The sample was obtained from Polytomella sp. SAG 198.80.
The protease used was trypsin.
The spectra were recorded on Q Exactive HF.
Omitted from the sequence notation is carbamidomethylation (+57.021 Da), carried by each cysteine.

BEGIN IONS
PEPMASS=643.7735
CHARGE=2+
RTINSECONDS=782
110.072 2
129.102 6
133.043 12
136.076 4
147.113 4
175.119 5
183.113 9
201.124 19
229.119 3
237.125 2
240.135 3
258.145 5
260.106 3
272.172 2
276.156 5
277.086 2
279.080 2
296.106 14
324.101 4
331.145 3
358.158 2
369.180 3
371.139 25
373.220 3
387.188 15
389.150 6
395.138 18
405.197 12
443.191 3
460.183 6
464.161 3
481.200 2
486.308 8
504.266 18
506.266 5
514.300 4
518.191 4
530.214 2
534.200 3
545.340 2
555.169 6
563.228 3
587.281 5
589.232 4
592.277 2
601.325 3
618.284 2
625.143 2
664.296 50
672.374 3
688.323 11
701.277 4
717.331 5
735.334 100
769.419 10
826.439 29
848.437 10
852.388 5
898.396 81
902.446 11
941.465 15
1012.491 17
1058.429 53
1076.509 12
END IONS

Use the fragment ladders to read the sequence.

Precursor (2+) at m/z 643.7735: neutral mass 1285.532 Da.

Reading from the C-terminal end, the y series starts at water plus a proton (19.018):
y1 147.113: +128.095 = K
y2 276.156: +129.043 = E
y3 405.197: +129.041 = E
y4 504.266: +99.069 = V
y5 664.296: +160.030 = C(+57.02)
y6 735.334: +71.038 = A
y7 898.396: +163.062 = Y
y8 1058.429: +160.033 = C(+57.02)
Step from the last y ion to MH+: 228.11 = a gap consistent with D + L/I, or E + V, or M + P

b ions read from the N-terminal end; the starting point is a proton (1.007):
b2 229.119: +228.112 = a gap consistent with D + L/I, or E + V, or M + P
b3 389.150: +160.031 = C(+57.02)

These singly charged ions give only part of the sequence: {228.112}CYACVEEK.

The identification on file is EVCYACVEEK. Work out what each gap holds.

EV weighs 228.111, for the gap of 228.112.
Calculated mass 1285.532 Da; observed 1285.532 Da.

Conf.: 99%
Fragment assignments: y6+ 735.334; y7+ 898.396; y8+ 1058.429; y5+ 664.296; b3-H2O+ 371.139; a2+ 201.124; CYA internal 395.138; y4+ 504.266; y3-H2O+ 387.188; CY-CO internal 296.106; C(cam) immonium 133.043; y3+ 405.197; y1-H2O+ 129.102; ACVE internal 460.183; b3+ 389.150; CYAC internal 555.169; y2+ 276.156; y6-H2O+ 717.331; y2-H2O+ 258.145; Y immonium 136.076; CY internal 324.101; CVEE internal 518.191; y1+ 147.113; b2+ 229.119; VC internal 260.106; ACV internal 331.145; b4-H2O+ 534.200